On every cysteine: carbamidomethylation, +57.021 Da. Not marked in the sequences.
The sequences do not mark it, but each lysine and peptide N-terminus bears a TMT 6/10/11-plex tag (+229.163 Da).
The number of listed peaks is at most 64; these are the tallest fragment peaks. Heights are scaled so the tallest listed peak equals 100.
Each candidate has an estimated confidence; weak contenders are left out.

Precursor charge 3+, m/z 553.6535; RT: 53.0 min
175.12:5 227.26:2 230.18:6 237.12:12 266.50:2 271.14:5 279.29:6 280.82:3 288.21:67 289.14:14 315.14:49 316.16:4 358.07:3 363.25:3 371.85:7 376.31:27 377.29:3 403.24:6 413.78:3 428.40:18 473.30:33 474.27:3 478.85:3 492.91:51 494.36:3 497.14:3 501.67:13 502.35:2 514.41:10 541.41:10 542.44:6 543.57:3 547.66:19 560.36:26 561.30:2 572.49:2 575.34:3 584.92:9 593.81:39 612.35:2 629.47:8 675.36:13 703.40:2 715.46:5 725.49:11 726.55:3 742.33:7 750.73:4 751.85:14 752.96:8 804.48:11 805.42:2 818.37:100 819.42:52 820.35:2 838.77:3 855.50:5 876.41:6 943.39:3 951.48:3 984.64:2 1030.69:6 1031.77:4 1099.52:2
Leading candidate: RAGDLLEDSPK
Confidence in the match: 99%
Also possible: none
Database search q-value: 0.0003
Observed mass: 1657.939 Da
Annotated peaks:
175.12 5 unassigned
227.26 2 unassigned
230.18 6 unassigned
237.12 12 y2²⁺
266.50 2 unassigned
271.14 5 unassigned
279.29 6 unassigned
280.82 3 unassigned
288.21 67 unassigned
289.14 14 unassigned
315.14 49 b4²⁺
316.16 4 unassigned
358.07 3 unassigned
363.25 3 unassigned
371.85 7 b5²⁺
376.31 27 y1
377.29 3 y1 M+1
403.24 6 unassigned
413.78 3 unassigned
428.40 18 b6²⁺
473.30 33 y2
474.27 3 y2 M+1
478.85 3 unassigned
492.91 51 b7²⁺
494.36 3 unassigned
497.14 3 unassigned
501.67 13 unassigned
502.35 2 unassigned
514.41 10 b3
541.41 10 b8-H2O²⁺
542.44 6 unassigned
543.57 3 unassigned
547.66 19 precursor-H2O³⁺
560.36 26 y3
561.30 2 y3 M+1
572.49 2 unassigned
575.34 3 unassigned
584.92 9 b9-H2O²⁺
593.81 39 b9²⁺
612.35 2 b4-NH3
629.47 8 b4
675.36 13 y4
703.40 2 unassigned
715.46 5 unassigned
725.49 11 unassigned
726.55 3 unassigned
742.33 7 unassigned
750.73 4 unassigned
751.85 14 unassigned
752.96 8 unassigned
804.48 11 y5
805.42 2 y5 M+1
818.37 100 unassigned
819.42 52 unassigned
820.35 2 unassigned
838.77 3 unassigned
855.50 5 b6
876.41 6 unassigned
943.39 3 unassigned
951.48 3 unassigned
984.64 2 b7
1030.69 6 y7
1031.77 4 y7 M+1
1099.52 2 b8

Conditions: The sample analysed here came from Homo sapiens. Recorded for this sample: fraction: 18. The proteins were cleaved with trypsin. Tandem mass spectra were obtained on Orbitrap Fusion Lumos by means of CID fragmentation. Fragments were measured at unit resolution, so match them within 0.5 m/z.